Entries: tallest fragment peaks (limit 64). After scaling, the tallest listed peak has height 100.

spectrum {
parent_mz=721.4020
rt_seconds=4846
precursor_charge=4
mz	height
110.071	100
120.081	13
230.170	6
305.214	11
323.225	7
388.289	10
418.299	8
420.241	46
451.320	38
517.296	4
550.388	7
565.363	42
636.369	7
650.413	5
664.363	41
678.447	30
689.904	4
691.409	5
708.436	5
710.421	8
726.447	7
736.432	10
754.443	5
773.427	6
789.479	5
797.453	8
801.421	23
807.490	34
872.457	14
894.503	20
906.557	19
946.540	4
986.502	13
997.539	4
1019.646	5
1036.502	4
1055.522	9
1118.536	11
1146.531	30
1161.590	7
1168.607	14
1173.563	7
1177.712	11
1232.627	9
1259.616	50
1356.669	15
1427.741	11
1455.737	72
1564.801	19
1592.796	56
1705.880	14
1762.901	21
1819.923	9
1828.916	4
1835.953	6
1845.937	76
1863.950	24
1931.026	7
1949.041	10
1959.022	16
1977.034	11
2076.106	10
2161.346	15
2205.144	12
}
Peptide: [TMTpro]-DPFHANC[Carbamidomethyl]LPVHIGTLVELNK[TMTpro] (confident)
Formula: C118[13C]14H210N30[15N]4O35S; Theoretical neutral mass: 2881.5770 Da; Mass error: +0.7 ppm; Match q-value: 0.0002; Measured neutral mass: 2881.579 Da
Peak labels: 110.071 -> immonium H, 120.081 -> immonium F, 305.214 -> whole tag, 420.241 -> b1, 451.320 -> y1, 517.296 -> b2, 565.363 -> y2, 636.369 -> a3, 664.363 -> b3, 678.447 -> y3, 773.427 -> a4, 789.479 -> y4-H2O, 801.421 -> b4, 807.490 -> y4, 872.457 -> b5, 906.557 -> y5, 986.502 -> b6, 1019.646 -> y6, 1118.536 -> a7, 1146.531 -> b7, 1177.712 -> y8, 1259.616 -> b8, 1356.669 -> b9, 1427.741 -> a10, 1455.737 -> b10, 1564.801 -> a11, 1592.796 -> b11, 1705.880 -> b12, 1762.901 -> b13, 1835.953 -> a14, 1845.937 -> b14-H2O, 1863.950 -> b14, 1949.041 -> a15, 1959.022 -> b15-H2O, 1977.034 -> b15, 2076.106 -> b16, 2205.144 -> b17

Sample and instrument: Sample species: Rattus norvegicus. Sample details: material: hippocampus; time: aged (70 weeks old at start); tmt mix: ethanol gavage and water gavage rats; fraction: 11. For digestion, trypsin was used. Measurements were performed with Q Exactive HF as the instrument.